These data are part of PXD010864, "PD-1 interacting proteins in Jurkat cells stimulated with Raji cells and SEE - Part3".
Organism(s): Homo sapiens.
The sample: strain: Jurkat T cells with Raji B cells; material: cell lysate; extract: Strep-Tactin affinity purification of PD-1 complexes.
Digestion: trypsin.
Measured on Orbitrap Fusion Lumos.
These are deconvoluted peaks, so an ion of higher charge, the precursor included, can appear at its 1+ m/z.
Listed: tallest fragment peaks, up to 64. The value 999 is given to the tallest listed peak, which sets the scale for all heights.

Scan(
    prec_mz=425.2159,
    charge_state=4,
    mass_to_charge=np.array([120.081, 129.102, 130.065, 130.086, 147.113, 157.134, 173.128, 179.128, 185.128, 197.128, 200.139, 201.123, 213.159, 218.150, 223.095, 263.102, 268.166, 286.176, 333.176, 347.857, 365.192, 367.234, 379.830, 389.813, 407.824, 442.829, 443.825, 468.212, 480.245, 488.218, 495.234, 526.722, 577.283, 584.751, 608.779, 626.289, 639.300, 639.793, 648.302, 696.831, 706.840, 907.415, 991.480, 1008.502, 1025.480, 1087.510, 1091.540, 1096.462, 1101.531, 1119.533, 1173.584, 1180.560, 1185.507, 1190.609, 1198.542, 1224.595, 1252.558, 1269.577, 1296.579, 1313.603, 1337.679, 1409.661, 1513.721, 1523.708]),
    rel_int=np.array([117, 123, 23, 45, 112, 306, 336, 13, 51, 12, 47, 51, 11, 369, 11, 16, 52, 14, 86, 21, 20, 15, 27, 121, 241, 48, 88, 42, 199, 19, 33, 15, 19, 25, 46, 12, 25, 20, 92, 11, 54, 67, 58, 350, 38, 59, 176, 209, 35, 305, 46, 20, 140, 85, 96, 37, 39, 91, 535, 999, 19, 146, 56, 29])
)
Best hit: ALTVPELTQQVFDAK + a calcium ion in place of two protons (+37.947 Da) (site open)
ID confidence: 90%
Taxon: Homo sapiens
Ions assigned:
120.081,imm F
129.102,y1-H2O
130.086,y1-NH3
147.113,y1
157.134,a2
185.128,b2
197.128,int VP
200.139,y2-H2O
201.123,y2-NH3
218.150,y2
263.102,int FD
268.166,b3-H2O
286.176,b3
333.176,y3
367.234,b4-H2O
480.245,y4
608.779,y10++
648.302,y11-H2O++
706.840,y12++
991.480,b9
1091.540,a10
1101.531,b10-H2O
1119.533,b10
1198.542,y10-H2O
1296.579,y11-NH3
1313.603,y11
1513.721,y13